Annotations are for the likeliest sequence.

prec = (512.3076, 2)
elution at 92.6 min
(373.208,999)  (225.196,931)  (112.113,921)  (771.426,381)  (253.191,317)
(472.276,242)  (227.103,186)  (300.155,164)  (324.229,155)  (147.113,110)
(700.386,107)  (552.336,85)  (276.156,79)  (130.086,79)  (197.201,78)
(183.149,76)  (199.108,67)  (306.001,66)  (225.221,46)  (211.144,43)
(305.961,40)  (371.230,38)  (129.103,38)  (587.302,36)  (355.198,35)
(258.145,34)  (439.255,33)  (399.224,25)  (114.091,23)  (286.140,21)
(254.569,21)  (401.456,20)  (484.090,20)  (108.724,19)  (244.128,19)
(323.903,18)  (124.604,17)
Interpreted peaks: y(1) +K at 147.113; y(2) +E at 276.156; y(3) +P at 373.208; y(4) +V at 472.276; y(5) +D at 587.302; y(6) +L at 700.386; y(7) +A at 771.426; b(2) +[Delta:H(2)C(2)]-IL at 253.191; b(3) +A at 324.229; b(5) +LD at 552.336; y(1)-H2O at 129.103; y(1)-NH3 at 130.086; y(2)-H2O at 258.145; y(3)-H2O at 355.198; a(1) at 112.113; a(2) at 225.196; internal PE-CO at 199.108; internal PE at 227.103; internal ALD at 300.155; internal ALDV at 399.224
Interpretation: [Delta:H(2)C(2)]-ILALDVPEK - 90%
Theoretical neutral mass: 1022.6012 Da | Intensity explained: 89% | Protein match: 4-hydroxybutyrate dehydrogenase (4-hydroxybutanoate:NAD+ oxidoreductase) (4hbD, Q185L3) | Organism: Clostridioides difficile | Neutral mass: 1022.601 Da | Order not fixed by the main ion series: I1-L2

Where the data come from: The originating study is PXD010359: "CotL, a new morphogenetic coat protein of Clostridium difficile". Organism: Clostridioides difficile 630. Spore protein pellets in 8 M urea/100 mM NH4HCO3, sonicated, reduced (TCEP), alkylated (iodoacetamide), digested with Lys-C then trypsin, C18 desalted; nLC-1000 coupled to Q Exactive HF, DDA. The sample: strain: 630; material: spores; extract: total spore proteins, urea 8 M. Peptides were generated by digestion with trypsin. Acquisition: HCD on Q Exactive HF.